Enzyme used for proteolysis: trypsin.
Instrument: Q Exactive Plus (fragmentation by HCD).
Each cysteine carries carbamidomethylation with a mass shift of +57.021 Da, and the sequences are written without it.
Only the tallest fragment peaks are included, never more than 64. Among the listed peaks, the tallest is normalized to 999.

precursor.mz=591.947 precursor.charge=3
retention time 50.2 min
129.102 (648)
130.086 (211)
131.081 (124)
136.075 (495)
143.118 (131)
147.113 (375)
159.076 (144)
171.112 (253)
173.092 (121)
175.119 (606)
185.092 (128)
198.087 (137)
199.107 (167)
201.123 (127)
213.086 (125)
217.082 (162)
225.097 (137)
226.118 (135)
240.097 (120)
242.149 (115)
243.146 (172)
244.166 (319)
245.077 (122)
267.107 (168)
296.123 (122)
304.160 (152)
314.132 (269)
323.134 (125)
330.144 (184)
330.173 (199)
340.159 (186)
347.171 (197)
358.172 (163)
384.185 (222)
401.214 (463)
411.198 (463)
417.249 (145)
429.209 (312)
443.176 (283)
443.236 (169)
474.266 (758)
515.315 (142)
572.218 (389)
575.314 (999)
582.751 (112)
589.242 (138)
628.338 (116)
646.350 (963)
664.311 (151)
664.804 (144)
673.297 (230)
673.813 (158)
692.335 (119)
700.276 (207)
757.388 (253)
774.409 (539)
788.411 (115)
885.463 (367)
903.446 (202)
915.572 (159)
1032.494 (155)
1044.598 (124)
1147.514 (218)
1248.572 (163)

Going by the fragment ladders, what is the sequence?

A precursor at m/z 591.947 with charge 3+ means a neutral mass of 1772.819 Da.

In the y series, reading runs from the C-terminus and begins at water plus a proton (19.018):
y1 175.119: +156.101 = R
y2 304.160: +129.041 = E
y3 417.249: +113.089 = L/I
y4 474.266: +57.017 = G
y5 575.314: +101.048 = T
y6 646.350: +71.036 = A
y7 774.409: +128.059 = Q
y8 903.446: +129.037 = E
y9 1032.494: +129.048 = E
y10 1147.514: +115.020 = D
y11 1248.572: +101.058 = T
Last y ion to whole peptide (MH+): 525.25 = a gap (residues unknown)

b series (read from the N-terminus; start 1.007, a proton):
b2 159.076: +158.069 = a gap (could be A + S, or G + T, in either order)
b? 330.144: +171.068 = a gap (could be G + N, in either order)
b? 429.209: +99.065 = V

From b 429.209, y 1248.572 and the neutral mass: 97.05 = P

Together the steps give {158.069}{171.068}VPTDEEQATGLER, with each open stretch written as its mass. L stands for leucine or isoleucine, which have the same mass.

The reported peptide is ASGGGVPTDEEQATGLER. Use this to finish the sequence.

- AS: calculated 158.069, observed 158.069
- GGG: calculated 171.064, observed 171.068
Peptide mass: 1772.818 Da (calculated).

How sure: firm, 99%
Annotation:
  131.081 a2
  143.118 internal GL-CO
  159.076 b2
  171.112 internal GL
  173.092 internal AT
  175.119 y1
  198.087 b3-H2O
  199.107 internal PT
  217.082 internal TD
  245.077 internal DE
  296.123 internal PTD-H2O
  304.160 y2
  314.132 internal PTD
  330.144 b5
  358.172 internal QATG
  401.214 a6
  411.198 b6-H2O
  417.249 y3
  429.209 b6
  443.176 internal PTDE
  474.266 y4
  572.218 internal PTDEE
  575.314 y5
  628.338 y6-H2O
  646.350 y6
  664.311 y12-H2O++
  664.804 y12-NH3++
  700.276 internal PTDEEQ
  757.388 y7-NH3
  774.409 y7
  903.446 y8
  1032.494 y9
  1147.514 y10
  1248.572 y11